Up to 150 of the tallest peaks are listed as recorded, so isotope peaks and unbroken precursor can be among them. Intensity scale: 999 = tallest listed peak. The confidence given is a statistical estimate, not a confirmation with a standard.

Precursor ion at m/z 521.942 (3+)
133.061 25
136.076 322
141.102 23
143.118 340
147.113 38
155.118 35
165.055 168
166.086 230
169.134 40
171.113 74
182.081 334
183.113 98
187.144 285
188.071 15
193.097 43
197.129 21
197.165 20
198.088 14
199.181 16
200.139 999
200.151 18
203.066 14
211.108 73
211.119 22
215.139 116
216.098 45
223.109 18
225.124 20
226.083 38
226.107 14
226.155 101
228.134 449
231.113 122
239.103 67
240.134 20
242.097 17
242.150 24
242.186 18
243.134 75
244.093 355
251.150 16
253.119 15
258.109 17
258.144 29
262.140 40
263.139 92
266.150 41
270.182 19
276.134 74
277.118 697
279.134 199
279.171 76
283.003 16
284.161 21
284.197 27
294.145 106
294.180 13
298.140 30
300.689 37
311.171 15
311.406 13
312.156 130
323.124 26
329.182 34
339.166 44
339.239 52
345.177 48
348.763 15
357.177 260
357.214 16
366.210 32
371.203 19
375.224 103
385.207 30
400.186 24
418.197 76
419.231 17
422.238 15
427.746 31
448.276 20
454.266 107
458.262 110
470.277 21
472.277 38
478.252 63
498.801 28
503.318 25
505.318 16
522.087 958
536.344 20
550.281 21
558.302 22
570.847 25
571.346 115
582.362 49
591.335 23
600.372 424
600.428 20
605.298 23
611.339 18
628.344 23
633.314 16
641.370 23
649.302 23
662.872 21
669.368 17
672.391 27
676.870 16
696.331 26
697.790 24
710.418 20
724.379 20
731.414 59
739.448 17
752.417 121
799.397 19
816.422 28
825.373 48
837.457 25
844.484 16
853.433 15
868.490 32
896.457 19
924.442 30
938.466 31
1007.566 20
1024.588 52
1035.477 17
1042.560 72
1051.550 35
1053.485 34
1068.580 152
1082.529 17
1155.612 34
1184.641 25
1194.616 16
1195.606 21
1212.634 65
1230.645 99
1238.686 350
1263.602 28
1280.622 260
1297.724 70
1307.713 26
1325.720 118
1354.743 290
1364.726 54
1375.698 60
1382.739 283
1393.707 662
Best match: GLIAREVERVDSGY
Est. probability: 99%
Next best: n/a
Mods: none
Calculated monoisotopic mass: 1562.8053 Da
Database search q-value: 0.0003
Source protein: Probable glutaryl-CoA dehydrogenase, mitochondrial (F54D5.7, Q20772)
Species: Caenorhabditis elegans
Fragment annotation: 182.081 y_1, 239.103 y_2, 696.331 y_6, 825.373 y_7, 924.442 y_8, 1053.485 y_9, 605.298 y_10^2, 1280.622 y_11, 1393.707 y_12, 171.113 b_2, 284.197 b_3, 739.448 b_7, 868.490 b_8, 1024.588 b_9, 1238.686 b_11, 1325.720 b_12, 1382.739 b_13, 1035.477 y_9-H2O, 1263.602 y_11-NH3, 1375.698 y_12-H2O, 1007.566 b_9-NH3, 611.339 b_11-NH3^2, 1307.713 b_12-H2O, 1364.726 b_13-H2O, 143.118 a_2, 1297.724 a_12, 1354.743 a_13, 371.203 internal-RVD, 136.076 imm Y

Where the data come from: The sample analysed here came from Caenorhabditis elegans. Experimental condition: strain: syp-4::ha(ie29); gfp::cosa-1(meIs8); genotype: HA-tagged SYP-4, GFP-tagged COSA-1; material: meiotic nuclei from germline; time: young adult (48 hours after L1); medium: peptone-enriched nematode growth medium with E. coli OP50; treatment: bait: anti-HA antibody (SYP-4::HA); extract: anti-HA immunoprecipitation, in-gel digestion. Proteins were digested with chymotrypsin.